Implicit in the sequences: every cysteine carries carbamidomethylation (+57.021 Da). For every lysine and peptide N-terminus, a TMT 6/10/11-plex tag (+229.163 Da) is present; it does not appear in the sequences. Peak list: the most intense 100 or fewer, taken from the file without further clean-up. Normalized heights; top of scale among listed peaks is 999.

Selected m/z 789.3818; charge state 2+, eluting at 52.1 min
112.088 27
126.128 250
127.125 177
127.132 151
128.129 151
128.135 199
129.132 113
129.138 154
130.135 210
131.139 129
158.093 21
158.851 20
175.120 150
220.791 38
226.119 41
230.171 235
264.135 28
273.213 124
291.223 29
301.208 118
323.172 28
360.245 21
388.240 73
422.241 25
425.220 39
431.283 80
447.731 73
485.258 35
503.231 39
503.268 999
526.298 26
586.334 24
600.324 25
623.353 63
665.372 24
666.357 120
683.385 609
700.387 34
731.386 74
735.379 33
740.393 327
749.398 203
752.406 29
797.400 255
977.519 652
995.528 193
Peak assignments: 175.120 [y1+ +R] | 586.334 [y5+] | 683.385 [y6+ +P] | 301.208 [b1+ +A] | 388.240 [b2+ +S] | 503.268 [b3+ +D] | 600.324 [b4+ +P] | 158.093 [y1-NH3+] | 665.372 [y6-H2O+] | 666.357 [y6-NH3+] | 752.406 [y7-H3PO4+] | 977.519 [y9-H3PO4+] | 485.258 [b3-H2O+] | 797.400 [b6-H3PO4+] | 273.213 [a1+] | 360.245 [a2+] | 740.393 [precursor-H3PO4++] | 226.119 [int(PQ)] | 323.172 [int(PPQ)] | 422.241 [int(PPQV)] | 112.088 [imm R-NH3] | 230.171 [cleaved tag] | 126.128 [reporter ion] | 127.125 [reporter ion] | 127.132 [reporter ion] | 128.129 [reporter ion] | 128.135 [reporter ion] | 129.132 [reporter ion] | 129.138 [reporter ion] | 130.135 [reporter ion] | 131.139 [reporter ion]
Assignment: ASDPQS(ph)PPQVSR
Est. probability: 99%
Mods: phosphorylation on S6
Elemental formula: C60[13C]4H106N18[15N]O25P
Error: +2.6 ppm
Matched intensity: 85%
Backbone bonds with an ion: 7 of 11
From protein: Serine/threonine-protein kinase TAO1 (Taok1, Q5F2E8)
Location: 416-427
Measured neutral mass: 1576.749 Da

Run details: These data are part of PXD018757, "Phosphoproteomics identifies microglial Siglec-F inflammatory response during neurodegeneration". The analysed material came from Mus musculus. Conditions of this sample: method: TMT labelled, phosphopeptide enrichment, LC-MS/MS. Protein cleavage by trypsin. Spectra were acquired by HCD fragmentation.